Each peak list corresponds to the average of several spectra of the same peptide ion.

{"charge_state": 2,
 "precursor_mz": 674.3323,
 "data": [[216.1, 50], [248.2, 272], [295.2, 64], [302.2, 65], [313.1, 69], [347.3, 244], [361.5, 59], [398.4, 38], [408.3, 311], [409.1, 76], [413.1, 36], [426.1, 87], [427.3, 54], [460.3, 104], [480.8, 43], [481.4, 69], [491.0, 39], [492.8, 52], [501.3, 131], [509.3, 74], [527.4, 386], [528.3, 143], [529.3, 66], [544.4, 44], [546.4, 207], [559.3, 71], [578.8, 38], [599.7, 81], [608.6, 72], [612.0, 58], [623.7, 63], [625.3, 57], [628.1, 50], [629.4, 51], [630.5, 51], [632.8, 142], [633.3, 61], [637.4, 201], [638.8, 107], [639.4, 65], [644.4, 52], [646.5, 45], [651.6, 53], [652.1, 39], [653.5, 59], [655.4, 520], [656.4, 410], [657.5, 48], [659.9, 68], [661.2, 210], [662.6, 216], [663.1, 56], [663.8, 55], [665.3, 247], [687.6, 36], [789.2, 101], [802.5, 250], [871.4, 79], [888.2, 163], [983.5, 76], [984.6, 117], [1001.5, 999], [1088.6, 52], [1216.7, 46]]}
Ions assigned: 347.3 y3 | 460.3 y4 | 559.3 y5 | 687.6 y6 | 802.5 y7 | 248.2 b2 | 546.4 b5 | 661.2 b6 | 789.2 b7 | 888.2 b8 | 1001.5 b9 | 1088.6 b10 | 1216.7 b11 | 644.4 b6-NH3 | 871.4 b8-NH3 | 983.5 b9-H2O | 984.6 b9-NH3 | 633.3 a6 | 665.3 prec-H2O^2+
Matches:
1) C[+57.0215]SNALDQVISQL (0.99)
Formula: C55H94N16O21S | Calculated monoisotopic mass: 1346.6500 Da | Explained intensity: 43% | Species: Schizosaccharomyces pombe | Residues the ladder does not order: C1-S2, N3-L5

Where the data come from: The analysed material came from Schizosaccharomyces pombe. Precursor fragmentation: CID. Low-resolution MS/MS; allow 0.5 m/z on fragment masses.